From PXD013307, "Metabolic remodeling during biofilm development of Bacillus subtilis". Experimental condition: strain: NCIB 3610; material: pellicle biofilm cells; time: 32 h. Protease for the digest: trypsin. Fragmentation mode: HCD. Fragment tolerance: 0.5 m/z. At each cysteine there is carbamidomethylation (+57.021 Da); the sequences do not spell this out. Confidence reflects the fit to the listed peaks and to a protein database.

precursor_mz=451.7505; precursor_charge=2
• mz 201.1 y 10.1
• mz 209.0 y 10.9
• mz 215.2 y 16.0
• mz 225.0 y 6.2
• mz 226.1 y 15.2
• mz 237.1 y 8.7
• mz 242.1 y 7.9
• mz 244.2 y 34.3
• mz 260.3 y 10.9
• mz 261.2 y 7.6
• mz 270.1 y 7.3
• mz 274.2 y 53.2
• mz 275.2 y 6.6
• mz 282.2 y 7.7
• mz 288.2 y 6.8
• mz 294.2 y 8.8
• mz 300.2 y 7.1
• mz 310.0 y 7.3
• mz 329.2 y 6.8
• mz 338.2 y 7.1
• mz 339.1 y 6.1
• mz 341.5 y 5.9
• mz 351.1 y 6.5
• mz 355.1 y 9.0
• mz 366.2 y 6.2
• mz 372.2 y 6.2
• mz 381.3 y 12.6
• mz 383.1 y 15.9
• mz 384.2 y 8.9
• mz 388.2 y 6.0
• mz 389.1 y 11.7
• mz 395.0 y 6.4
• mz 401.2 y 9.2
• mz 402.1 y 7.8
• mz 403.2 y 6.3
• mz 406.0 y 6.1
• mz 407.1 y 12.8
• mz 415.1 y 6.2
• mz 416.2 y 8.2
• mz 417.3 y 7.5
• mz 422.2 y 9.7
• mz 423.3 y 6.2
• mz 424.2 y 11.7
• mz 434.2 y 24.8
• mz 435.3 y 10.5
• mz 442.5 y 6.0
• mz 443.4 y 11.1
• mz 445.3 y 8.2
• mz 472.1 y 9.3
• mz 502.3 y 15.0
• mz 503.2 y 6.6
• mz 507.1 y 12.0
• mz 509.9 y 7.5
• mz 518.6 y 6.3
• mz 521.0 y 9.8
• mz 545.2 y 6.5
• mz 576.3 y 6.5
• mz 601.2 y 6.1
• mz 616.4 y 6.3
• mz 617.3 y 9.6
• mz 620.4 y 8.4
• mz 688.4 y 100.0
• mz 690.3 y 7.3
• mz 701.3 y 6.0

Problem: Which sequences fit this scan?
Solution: TLGELDVR
P(correct): 0.99

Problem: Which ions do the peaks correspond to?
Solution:
y2 +VR	274.2
y3 +D	389.1
y4 +L	502.3
y6 +GE	688.4
b2 +TL	215.2
b4 +GE	401.2
y3-NH3	372.2
b4-H2O	383.1
a3	244.2
y4 isotope	503.2

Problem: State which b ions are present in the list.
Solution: b2 and b4.

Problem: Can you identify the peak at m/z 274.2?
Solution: That's y2 at m/z 274.2, in other words the last 2 residues (VR), charge 1+.

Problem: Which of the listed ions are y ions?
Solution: y2, y3, y4 and y6.

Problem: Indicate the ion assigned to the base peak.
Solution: m/z 688.4 is identified as y6, representing the last 6 residues (GELDVR), charge 1+.